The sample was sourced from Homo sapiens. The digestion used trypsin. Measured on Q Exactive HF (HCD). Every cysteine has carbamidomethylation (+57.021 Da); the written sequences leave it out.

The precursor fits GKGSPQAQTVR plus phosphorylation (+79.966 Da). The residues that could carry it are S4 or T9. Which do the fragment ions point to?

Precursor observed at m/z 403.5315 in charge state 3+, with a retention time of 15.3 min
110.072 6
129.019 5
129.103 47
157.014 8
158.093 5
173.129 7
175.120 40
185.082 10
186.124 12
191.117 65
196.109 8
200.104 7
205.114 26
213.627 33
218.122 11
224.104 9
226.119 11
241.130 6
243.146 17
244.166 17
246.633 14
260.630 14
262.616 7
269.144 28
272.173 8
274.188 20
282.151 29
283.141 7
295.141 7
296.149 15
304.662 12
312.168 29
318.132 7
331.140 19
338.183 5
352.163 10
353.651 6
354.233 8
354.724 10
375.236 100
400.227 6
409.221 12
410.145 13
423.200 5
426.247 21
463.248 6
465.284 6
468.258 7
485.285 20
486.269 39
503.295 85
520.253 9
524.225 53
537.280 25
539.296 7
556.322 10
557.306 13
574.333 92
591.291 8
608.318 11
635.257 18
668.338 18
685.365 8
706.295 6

A modification at S4 accounts for y3 at 375.236, y4 at 503.295 and y5 at 574.333, whereas one at T9 does not. Result: site S4, GKGS[Phospho]PQAQTVR.

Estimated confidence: 99%
Ions assigned:
- 158.093: y1-NH3
- 175.120: y1
- 186.124: b2
- 200.104: internal-QA
- 205.114: b5-H3PO4(2+)
- 226.119: b3-NH3
- 243.146: b3
- 269.144: b6-H3PO4(2+)
- 274.188: y2
- 304.662: b7-H3PO4(2+)
- 312.168: b4-H3PO4
- 318.132: b6(2+)
- 353.651: b7(2+)
- 375.236: y3
- 400.227: y7(2+)
- 409.221: b5-H3PO4
- 410.145: b4
- 463.248: y9-H3PO4(2+)
- 485.285: y4-H2O
- 486.269: y4-NH3
- 503.295: y4
- 537.280: b6-H3PO4
- 556.322: y5-H2O
- 557.306: y5-NH3
- 574.333: y5
- 608.318: b7-H3PO4
- 635.257: b6
- 685.365: y6-NH3
- 706.295: b7